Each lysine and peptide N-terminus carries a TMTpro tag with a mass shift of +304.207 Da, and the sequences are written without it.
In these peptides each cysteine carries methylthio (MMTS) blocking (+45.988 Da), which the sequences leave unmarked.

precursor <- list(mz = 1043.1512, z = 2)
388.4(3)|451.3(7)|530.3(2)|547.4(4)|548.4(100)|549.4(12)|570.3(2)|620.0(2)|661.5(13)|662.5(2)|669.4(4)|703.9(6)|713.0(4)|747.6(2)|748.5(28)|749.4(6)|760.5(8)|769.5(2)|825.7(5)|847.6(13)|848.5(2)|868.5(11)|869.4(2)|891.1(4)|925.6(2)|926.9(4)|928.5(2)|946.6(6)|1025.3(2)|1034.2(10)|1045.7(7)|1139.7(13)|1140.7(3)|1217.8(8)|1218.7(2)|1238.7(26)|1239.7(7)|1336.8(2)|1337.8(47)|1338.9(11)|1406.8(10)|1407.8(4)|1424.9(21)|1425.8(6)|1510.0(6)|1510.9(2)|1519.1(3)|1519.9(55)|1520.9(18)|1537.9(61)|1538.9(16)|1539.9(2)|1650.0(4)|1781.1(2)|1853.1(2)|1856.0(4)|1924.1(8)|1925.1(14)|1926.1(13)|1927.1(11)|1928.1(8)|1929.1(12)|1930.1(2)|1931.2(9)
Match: MKGDVVVSLPK - 99%
PTMs: only the fixed ones; Calculated monoisotopic mass: 2084.2849 Da; Bonds covered: 10 of 10; From protein: Neuroblast differentiation-associated protein AHNAK (AHNAK, Q09666); Order not fixed by the main ion series: none
Labelled peaks:
548.4  y2
1537.9  b9
1519.9  b9-H2O
1337.8  b7
748.5  y4
1238.7  b6
1424.9  b8
1538.9  b9 13C
1139.7  b5
847.6  y5
661.5  y3
549.4  y2 13C
1338.9  b7 13C
868.5  b2
1034.2  prec-H2O^2
1406.8  b8-H2O
760.5  b9-H2O^2
1217.8  y9
451.3  y1
1045.7  y7
1239.7  b6 13C
946.6  y6
1425.8  b8 13C
1510.0  a9
749.4  y4 13C
825.7  y10^2
713.0  b8^2
1650.0  y10
669.4  b7^2
1140.7  b5 13C
925.6  b3
1218.7  y9 13C
848.5  y5 13C
869.4  b2 13C
662.5  y3 13C
769.5  b9^2
530.3  y2-H2O
570.3  b5^2

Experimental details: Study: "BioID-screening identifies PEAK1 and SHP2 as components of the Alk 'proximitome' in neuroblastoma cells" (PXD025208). Species: Homo sapiens. Sample details: strain: neuroblastoma cell line expressing inducible ALK-BirA*; material: cells; extract: streptavidin pull-down of biotinylated proteins. Protease: trypsin. The peptide ions were fragmented by CID; the mass spectrometer was Orbitrap Fusion Lumos. The fragment scans are low resolution (about ±0.5 m/z).